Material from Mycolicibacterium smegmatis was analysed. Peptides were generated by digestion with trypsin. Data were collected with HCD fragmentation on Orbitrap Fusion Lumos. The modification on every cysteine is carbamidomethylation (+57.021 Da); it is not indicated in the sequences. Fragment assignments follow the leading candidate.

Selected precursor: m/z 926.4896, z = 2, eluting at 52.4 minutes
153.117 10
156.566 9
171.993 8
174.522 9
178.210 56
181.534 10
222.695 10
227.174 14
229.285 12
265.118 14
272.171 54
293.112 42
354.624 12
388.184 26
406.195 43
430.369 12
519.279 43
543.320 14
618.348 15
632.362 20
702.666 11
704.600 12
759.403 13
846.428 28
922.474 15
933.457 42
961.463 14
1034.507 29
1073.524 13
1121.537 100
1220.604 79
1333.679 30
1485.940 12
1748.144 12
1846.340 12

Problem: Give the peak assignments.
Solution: 272.17 = y2, 543.32 = y5, 759.40 = y7, 846.43 = y8, 933.46 = y9, 1034.51 = y10, 1121.54 = y11, 1220.60 = y12, 1333.68 = y13, 293.11 = b2, 406.20 = b3, 519.28 = b4, 632.36 = b5, 388.18 = b3-H2O, 265.12 = a2, 227.17 = internal LL

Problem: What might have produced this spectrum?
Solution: EYLLIVSTSSSESALPR
Probability: 0.99
Competing matches: none